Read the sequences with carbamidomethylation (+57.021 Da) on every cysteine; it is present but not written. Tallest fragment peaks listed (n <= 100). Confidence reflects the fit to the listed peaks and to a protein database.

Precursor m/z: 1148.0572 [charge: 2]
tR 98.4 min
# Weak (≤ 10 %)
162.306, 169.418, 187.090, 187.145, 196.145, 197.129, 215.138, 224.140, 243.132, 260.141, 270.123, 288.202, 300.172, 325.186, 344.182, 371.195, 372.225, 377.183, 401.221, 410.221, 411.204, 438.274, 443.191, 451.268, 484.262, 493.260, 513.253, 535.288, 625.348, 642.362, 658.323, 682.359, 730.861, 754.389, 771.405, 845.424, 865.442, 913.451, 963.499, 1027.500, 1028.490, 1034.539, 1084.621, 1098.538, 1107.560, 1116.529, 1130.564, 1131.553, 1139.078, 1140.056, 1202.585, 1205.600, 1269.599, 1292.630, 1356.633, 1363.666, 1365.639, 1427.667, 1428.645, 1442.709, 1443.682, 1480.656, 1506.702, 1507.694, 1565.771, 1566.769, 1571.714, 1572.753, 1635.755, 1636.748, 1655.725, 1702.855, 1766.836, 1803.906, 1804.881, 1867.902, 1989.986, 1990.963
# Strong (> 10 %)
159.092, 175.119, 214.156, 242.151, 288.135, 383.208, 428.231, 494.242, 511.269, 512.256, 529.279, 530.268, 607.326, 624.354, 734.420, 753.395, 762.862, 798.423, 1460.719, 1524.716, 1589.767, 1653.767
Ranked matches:
* QIWTLEPASGNANDSM[Oxidation]IYLR | confident
Modified residues: oxidation on M16
Formula: C100H155N27O33S
Monoisotopic mass: 2294.1001 Da
Mass error: -0.1 ppm
Cleavages seen: 15 of 19
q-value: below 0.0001
Measured neutral mass: 2294.100 Da
Residues the ladder does not order: Q1-I2, G10-N11, S15-I17
Labelled peaks: immonium W at 159.092, y1 at 175.119, internal-TL-CO at 187.145, internal-TL-H2O at 197.129, a2 at 214.156, internal-TL at 215.138, b2-H2O at 224.140, b2 at 242.151, internal-WT-CO at 260.141, internal-WT-H2O at 270.123, internal-WT at 288.135, y2 at 288.202, internal-IW at 300.172, internal-TLE at 344.182, internal-IWT-H2O at 383.208, internal-IWT at 401.221, b3-H2O at 410.221, b3-NH3 at 411.204, b3 at 428.231, y3 at 451.268, b4-H2O at 511.269, b4-NH3 at 512.256, b4 at 529.279, b5-H2O at 624.354, b5 at 642.362, y14-CH4SO(2+) at 730.861, y6-CH4SO at 734.420, b6-H2O at 753.395, b6-NH3 at 754.389, y14(2+) at 762.862, b6 at 771.405, y6 at 798.423, y7 at 913.451, y8-CH4SO at 963.499, y8 at 1027.500, y9 at 1098.538, y11-CH4SO at 1205.600, y11 at 1269.599, y12-CH4SO at 1292.630, y12 at 1356.633, y13-CH4SO at 1363.666, b13-NH3 at 1365.639, y13 at 1427.667, y14-CH4SO at 1460.719, b14-NH3 at 1480.656, y14-H2O at 1506.702, y14-NH3 at 1507.694, y14 at 1524.716, y15-CH4SO at 1589.767, y15-H2O at 1635.755, y15-NH3 at 1636.748, y15 at 1653.767, y16-CH4SO at 1702.855, y16 at 1766.836, y17 at 1867.902, y18-CH4SO at 1989.986

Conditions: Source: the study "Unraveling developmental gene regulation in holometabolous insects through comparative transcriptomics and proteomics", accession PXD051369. The material is from Bombyx mori. enzyme=trypsin. Note that the data were acquired on Orbitrap Exploris 480 with HCD fragmentation.